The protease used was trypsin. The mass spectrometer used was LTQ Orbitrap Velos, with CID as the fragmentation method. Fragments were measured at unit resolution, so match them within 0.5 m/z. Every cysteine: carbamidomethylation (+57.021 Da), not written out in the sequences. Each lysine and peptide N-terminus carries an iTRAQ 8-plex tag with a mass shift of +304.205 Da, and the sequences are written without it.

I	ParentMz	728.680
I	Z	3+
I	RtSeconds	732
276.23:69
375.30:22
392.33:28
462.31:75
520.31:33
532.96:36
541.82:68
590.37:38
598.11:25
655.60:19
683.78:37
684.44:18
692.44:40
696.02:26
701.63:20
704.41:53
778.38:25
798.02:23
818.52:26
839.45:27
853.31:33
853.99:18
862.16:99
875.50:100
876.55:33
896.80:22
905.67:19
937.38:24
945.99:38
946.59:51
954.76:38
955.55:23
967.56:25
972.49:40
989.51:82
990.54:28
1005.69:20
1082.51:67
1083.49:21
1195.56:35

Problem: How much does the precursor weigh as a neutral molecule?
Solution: Result 2183.018 Da; calc: (m/z − 1.00728) × 3.

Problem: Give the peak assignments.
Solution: 276.23 = y2 +TR | 375.30 = y3 +V | 462.31 = y4 +S | 590.37 = y5 +Q | 704.41 = y6 +N | 818.52 = y7 +N | 875.50 = y8 +G | 989.51 = y9 +N | 392.33 = b1 +S | 520.31 = b2 +Q | 692.44 = b4 +GD | 839.45 = b5 +M(ox) | 967.56 = b6 +Q | 1082.51 = b7 +D | 1195.56 = b8 +L | 655.60 = b9 2+ +N | 683.78 = b10 2+ +G | 798.02 = b12 2+ +NN | 862.16 = b13 2+ +Q | 905.67 = b14 2+ +S | 954.76 = b15 2+ +V | 1005.69 = b16 2+ +T | 945.99 = b15-H2O 2+ | 896.80 = y16 2+ or b14-H2O 2+ | 876.55 = y8 isotope | 990.54 = y9 isotope | 1083.49 = b7 isotope

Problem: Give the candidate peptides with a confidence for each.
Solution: SQGDM(ox)QDLNGNNQSVTR, firm, 99%

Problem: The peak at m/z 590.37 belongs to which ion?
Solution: m/z 590.37 is y5: the last 5 residues (QSVTR), charge 1+.

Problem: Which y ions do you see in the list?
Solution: y2, y3, y4, y5, y6, y7, y8 and y9.

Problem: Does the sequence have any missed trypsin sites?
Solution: There are none.